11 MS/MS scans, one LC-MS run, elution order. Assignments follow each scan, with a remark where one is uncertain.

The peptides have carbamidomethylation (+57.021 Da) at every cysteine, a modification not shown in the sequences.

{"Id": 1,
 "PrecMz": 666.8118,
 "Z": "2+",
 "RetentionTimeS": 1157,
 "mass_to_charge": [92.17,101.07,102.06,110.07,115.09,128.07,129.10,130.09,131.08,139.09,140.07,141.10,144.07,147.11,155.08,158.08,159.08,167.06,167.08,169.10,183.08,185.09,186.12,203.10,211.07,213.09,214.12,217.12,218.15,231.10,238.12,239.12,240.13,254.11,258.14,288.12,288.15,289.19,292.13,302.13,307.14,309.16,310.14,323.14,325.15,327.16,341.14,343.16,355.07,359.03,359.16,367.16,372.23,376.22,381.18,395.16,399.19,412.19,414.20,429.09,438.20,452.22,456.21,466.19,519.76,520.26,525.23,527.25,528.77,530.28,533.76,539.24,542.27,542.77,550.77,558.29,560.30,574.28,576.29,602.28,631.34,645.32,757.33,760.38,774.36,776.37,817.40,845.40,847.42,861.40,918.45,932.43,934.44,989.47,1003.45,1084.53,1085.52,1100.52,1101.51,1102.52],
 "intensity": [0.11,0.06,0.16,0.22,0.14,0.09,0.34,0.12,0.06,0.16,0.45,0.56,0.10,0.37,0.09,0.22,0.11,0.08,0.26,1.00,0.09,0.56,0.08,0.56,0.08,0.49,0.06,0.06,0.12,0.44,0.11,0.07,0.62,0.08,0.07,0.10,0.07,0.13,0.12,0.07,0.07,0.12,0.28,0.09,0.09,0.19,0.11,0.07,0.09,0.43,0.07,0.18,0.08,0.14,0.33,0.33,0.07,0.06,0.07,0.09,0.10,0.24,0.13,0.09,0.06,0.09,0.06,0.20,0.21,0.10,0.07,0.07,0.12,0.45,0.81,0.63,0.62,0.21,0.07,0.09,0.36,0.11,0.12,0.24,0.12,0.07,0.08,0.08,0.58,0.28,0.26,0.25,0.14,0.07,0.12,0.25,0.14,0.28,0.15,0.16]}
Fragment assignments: -
Suggested sequence: no reliable match

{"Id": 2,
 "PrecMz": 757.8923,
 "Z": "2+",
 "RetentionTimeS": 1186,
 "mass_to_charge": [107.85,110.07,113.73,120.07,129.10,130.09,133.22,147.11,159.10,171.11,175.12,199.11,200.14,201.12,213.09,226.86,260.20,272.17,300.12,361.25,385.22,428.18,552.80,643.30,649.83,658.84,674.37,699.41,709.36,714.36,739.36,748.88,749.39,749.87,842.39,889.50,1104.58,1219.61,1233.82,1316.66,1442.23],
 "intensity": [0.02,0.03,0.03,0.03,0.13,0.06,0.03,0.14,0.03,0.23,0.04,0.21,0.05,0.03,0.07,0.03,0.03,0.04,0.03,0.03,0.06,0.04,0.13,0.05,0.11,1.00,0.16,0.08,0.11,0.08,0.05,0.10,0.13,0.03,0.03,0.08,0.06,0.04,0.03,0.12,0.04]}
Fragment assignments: 147.11 is y(1) +K; 260.20 is y(2) +L; 361.25 is y(3) +T; 674.37 is y(6) +PSE; 889.50 is y(8) +SK; 1104.58 is y(10) +SQ; 552.80 is y(10)++; 1219.61 is y(11) +D; 1316.66 is y(12) +P; 658.84 is y(12)++; 709.36 is y(13)++ +T; 199.11 is b(2) +PT; 129.10 is y(1)-H2O; 130.09 is y(1)-NH3; 649.83 is y(12)-H2O++; 171.11 is a(2); 748.88 is parent-H2O++; 749.39 is parent-NH3++; 213.09 is internal PD; 300.12 is internal PDS; 643.30 is internal PDSQSK
Suggested sequence: PTPDSQSKPSETLK - very strong

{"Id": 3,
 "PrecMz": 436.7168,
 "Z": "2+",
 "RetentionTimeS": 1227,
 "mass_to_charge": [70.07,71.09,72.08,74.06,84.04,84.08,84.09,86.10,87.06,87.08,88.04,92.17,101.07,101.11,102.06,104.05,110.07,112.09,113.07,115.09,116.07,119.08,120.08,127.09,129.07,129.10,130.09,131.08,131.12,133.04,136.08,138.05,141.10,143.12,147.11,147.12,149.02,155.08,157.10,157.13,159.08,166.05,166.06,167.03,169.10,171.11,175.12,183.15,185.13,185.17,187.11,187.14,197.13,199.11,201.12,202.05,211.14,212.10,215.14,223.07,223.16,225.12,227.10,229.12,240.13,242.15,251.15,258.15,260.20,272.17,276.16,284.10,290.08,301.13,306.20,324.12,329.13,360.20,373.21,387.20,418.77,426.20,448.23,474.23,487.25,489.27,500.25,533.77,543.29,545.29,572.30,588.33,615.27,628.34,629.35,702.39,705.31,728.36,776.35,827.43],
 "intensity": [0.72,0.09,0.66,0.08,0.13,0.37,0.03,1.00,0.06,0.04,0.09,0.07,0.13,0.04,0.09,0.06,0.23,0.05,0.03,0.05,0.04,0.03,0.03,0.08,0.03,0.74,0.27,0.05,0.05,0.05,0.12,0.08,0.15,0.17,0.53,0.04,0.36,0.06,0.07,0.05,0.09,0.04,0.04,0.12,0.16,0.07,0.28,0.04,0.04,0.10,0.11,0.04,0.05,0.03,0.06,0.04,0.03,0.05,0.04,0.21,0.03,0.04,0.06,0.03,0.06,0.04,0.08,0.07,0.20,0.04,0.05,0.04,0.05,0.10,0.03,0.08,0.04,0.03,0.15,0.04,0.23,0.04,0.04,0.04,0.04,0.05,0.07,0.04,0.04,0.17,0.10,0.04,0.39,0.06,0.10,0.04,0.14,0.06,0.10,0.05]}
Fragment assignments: -
Suggested sequence: not identified

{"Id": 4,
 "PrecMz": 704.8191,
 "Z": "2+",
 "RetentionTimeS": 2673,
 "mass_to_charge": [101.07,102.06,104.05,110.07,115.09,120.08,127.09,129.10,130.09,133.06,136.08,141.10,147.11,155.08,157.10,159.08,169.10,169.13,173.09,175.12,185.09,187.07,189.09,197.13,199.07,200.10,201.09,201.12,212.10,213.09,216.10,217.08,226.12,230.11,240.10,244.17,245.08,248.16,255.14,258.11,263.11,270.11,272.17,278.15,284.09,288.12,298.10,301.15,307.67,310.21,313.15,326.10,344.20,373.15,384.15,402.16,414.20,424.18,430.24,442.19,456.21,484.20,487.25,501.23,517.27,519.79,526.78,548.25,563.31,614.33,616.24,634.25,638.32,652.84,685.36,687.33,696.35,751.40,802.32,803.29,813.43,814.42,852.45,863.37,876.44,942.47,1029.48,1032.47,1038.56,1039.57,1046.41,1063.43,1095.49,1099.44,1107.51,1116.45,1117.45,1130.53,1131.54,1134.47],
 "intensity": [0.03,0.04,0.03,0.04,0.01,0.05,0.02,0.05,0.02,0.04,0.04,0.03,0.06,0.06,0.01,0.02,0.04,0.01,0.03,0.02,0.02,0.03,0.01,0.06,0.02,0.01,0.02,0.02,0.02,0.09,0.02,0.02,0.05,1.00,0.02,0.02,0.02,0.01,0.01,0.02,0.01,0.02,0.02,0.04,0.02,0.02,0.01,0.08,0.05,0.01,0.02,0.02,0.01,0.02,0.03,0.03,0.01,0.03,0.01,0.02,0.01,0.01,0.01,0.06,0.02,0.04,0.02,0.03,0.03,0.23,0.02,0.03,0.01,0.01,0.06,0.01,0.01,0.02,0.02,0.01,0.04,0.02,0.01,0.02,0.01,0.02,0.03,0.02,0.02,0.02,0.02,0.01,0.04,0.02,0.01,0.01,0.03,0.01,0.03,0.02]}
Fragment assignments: 147.11 is y(1) +K; 248.16 is y(2) +T; 1095.49 is y(11); 548.25 is y(11)++; 169.10 is b(2) +AP; 226.12 is b(3) +G; 313.15 is b(4) +S; 414.20 is b(5) +T; 501.23 is b(6) +S; 129.10 is y(1)-H2O; 130.09 is y(1)-NH3; 141.10 is a(2); 101.07 is imm(Q)
Suggested sequence: APGSTSGTSQDGNTK selected as M+1 - moderate

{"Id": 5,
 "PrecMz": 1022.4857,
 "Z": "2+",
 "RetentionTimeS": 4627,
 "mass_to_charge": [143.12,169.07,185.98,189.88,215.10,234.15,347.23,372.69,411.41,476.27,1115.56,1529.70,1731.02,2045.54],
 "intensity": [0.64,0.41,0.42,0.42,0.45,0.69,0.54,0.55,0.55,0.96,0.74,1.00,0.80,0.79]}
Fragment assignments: 234.15 is y(2) +SK; 347.23 is y(3) +L
Suggested sequence: LLEAVEM[Oxidation]EEDDFTASLSK selected as M+1 - weak

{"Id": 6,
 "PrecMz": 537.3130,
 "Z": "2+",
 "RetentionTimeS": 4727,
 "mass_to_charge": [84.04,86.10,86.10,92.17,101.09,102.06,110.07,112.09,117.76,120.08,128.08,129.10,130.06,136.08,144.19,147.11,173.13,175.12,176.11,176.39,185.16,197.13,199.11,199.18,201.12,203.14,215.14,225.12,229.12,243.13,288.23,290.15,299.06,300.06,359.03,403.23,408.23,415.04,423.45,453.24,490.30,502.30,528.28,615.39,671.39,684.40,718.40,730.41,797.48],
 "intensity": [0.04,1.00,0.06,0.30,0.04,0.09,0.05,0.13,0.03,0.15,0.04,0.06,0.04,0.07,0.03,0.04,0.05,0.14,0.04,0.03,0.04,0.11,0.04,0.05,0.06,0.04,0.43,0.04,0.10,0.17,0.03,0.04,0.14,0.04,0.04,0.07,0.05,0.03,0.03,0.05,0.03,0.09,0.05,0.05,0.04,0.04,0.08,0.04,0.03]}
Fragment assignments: 175.12 is y(1) +R; 290.15 is y(2) +D; 403.23 is y(3) +L; 502.30 is y(4) +V; 615.39 is y(5) +L; 671.39 is b(6); 84.04 is imm(Q-NH3); 86.10 is imm(L/I); 112.09 is imm(R-NH3)
Suggested sequence: KQMALVLDR - moderate

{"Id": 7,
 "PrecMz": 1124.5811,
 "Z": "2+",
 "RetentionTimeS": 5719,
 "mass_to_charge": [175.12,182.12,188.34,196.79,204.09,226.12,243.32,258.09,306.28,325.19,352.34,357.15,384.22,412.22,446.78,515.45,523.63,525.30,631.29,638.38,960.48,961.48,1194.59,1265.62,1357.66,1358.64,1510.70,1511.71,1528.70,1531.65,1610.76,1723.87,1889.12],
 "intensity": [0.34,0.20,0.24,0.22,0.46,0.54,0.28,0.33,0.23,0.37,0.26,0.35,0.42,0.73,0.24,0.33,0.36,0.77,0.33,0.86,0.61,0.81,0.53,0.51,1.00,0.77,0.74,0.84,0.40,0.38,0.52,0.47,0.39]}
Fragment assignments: 960.48 is y(9); 1194.59 is y(11) +SF; 1265.62 is y(12) +A; 1511.71 is y(14) +N[Deamidated]M; 1610.76 is y(15) +V; 1723.87 is y(16) +L; 412.22 is b(4); 525.30 is b(5) +I; 638.38 is b(6) +L; 384.22 is a(4); 325.19 is internal PQV
Suggested sequence: SPQVILVN[Deamidated]MASFPECTAAAIK - moderate; SPQVILVNMASFPECTAAAIK selected as M+1 - very weak
Either deamidation, or the instrument picked a heavier isotope.

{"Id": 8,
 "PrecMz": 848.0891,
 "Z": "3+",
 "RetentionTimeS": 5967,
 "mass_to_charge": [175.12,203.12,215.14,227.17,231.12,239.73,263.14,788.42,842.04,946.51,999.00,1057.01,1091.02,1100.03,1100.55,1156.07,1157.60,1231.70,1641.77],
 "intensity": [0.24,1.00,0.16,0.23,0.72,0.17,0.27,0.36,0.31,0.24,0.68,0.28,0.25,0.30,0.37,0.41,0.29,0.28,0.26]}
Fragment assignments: 175.12 is y(1) +R; 788.42 is y(6); 1100.03 is y(19)++; 231.12 is b(2) +MV; 1641.77 is b(15); 999.00 is b(18)++ +LIE; 1091.02 is y(19)-H2O++; 203.12 is a(2); 227.17 is internal LI
Suggested sequence: MVISN[Deamidated]PAATHQDIDFLIEEIER - moderate; MVISNPAATHQDIDFLIEEIER selected as M+1 - very weak
Either deamidation, or the instrument picked a heavier isotope.

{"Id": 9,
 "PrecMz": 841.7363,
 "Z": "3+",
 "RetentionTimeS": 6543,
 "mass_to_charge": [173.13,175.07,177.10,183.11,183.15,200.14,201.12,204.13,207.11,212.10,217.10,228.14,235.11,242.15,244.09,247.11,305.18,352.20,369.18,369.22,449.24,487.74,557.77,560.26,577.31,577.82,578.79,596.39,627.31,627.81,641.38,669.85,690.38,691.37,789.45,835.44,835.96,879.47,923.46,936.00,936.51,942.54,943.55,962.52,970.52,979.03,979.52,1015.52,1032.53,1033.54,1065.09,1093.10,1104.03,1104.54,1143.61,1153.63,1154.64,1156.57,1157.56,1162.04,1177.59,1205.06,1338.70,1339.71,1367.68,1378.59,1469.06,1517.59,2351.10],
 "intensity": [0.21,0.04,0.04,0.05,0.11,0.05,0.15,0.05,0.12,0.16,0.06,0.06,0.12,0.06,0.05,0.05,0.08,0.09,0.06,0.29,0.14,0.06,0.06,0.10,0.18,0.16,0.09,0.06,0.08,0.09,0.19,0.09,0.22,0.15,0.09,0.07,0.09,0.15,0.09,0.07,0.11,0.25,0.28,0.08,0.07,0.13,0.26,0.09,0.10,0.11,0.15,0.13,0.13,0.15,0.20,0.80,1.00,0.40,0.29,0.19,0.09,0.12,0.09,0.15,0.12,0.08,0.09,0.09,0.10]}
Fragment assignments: 204.13 is y(2) +GK; 305.18 is y(3) +T; 449.24 is y(5) +GS; 690.38 is y(7) +LQ; 789.45 is y(8) +V; 1032.53 is y(10) +DQ; 1104.03 is y(20)++; 1205.06 is y(22)++ +SD; 201.12 is b(2) +LS; 560.26 is y(6)-NH3; 183.11 is b(2)-H2O; 173.13 is a(2); 1033.54 is y(10) isotope
Suggested sequence: LSDSSTEFMHEIIDQVLQGSTGK selected as M+1 - very weak

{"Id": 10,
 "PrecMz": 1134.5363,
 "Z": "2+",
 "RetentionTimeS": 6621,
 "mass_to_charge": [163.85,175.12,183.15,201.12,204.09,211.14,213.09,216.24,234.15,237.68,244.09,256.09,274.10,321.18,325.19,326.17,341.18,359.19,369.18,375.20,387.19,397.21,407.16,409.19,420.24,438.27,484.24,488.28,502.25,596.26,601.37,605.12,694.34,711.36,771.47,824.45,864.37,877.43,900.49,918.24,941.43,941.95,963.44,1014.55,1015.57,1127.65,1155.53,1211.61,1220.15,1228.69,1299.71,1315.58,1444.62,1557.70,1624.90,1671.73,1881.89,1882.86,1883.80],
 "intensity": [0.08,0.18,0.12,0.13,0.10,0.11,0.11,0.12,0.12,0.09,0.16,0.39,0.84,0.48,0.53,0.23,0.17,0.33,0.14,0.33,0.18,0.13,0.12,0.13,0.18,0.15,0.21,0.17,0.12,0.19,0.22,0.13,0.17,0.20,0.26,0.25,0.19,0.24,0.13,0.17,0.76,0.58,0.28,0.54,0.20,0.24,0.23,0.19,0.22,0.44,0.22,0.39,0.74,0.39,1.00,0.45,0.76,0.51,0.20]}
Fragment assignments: 234.15 is y(2) +SK; 321.18 is y(3) +S; 420.24 is y(4) +V; 877.43 is y(8); 1155.53 is y(10) +FM; 1315.58 is y(11) +C; 1444.62 is y(12) +E; 1557.70 is y(13) +I; 1671.73 is y(14) +N; 1881.89 is y(16) +PL; 941.43 is y(16)++; 274.10 is b(3) +ASD; 387.19 is b(4) +L; 484.24 is b(5) +P; 711.36 is b(7) +LN; 824.45 is b(8) +I; 256.09 is b(3)-H2O; 369.18 is b(4)-H2O; 694.34 is b(7)-NH3; 359.19 is a(4); 183.15 is internal LP-CO; 211.14 is internal LP; 325.19 is internal PLN; 326.17 is internal DLP; 438.27 is internal LPLN
Suggested sequence: ASDLPLNIECFMNDLDVSSK - very strong

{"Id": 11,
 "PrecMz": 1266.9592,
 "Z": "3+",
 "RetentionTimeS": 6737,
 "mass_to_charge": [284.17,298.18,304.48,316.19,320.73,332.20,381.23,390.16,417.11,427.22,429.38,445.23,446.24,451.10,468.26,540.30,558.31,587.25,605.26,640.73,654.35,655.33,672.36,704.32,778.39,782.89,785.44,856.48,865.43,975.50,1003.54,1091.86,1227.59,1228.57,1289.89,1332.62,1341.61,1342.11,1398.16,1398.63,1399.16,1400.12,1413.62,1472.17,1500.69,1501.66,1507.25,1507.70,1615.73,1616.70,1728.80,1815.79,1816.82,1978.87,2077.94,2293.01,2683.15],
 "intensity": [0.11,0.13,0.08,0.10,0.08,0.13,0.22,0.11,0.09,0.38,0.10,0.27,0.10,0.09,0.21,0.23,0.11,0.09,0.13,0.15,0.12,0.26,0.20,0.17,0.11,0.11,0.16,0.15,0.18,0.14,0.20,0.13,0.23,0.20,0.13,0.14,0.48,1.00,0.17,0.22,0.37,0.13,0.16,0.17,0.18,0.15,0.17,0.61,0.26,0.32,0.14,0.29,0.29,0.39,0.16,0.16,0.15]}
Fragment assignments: 284.17 is y(2) +HK; 381.23 is y(3) +P; 468.26 is y(4) +S; 778.39 is y(6) +FY; 865.43 is y(7) +S; 1227.59 is y(10) +SFQ; 1413.62 is y(12) +AD; 1500.69 is y(13) +S; 1615.73 is y(14) +D; 1728.80 is y(15) +L; 1815.79 is y(16) +S; 1978.87 is y(17) +Y; 2077.94 is y(18) +V; 2683.15 is y(23); 1342.11 is y(23)++; 1398.63 is y(24)++ +L; 1472.17 is y(25)++ +F; 1507.70 is y(26)++ +A; 316.19 is b(3) +TLT; 445.23 is b(4) +E; 558.31 is b(5) +I; 672.36 is b(6) +N; 785.44 is b(7) +I; 856.48 is b(8) +A; 1003.54 is b(9) +F; 298.18 is b(3)-H2O; 427.22 is b(4)-H2O; 540.30 is b(5)-H2O; 654.35 is b(6)-H2O; 655.33 is b(6)-NH3; 332.20 is internal IAF; 390.16 is internal PYE; 446.24 is internal NIAF
Suggested sequence: TLTEINIAFLPYESQ[Deamidated]VYSLDSADSFQSFYSPHK - weak; TLTEINIAFLPYESQVYSLDSADSFQ[Deamidated]SFYSPHK - very weak; TLTEINIAFLPYESQVYSLDSADSFQSFYSPHK selected as M+1 - very weak

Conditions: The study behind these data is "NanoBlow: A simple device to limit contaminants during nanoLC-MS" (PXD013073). The biological source of the sample is Mus musculus. Sample conditions: material: brain tryptic digest; dose: 100 ng peptide injected. Proteolytic enzyme: trypsin. Note that the data were acquired on Q Exactive with HCD fragmentation.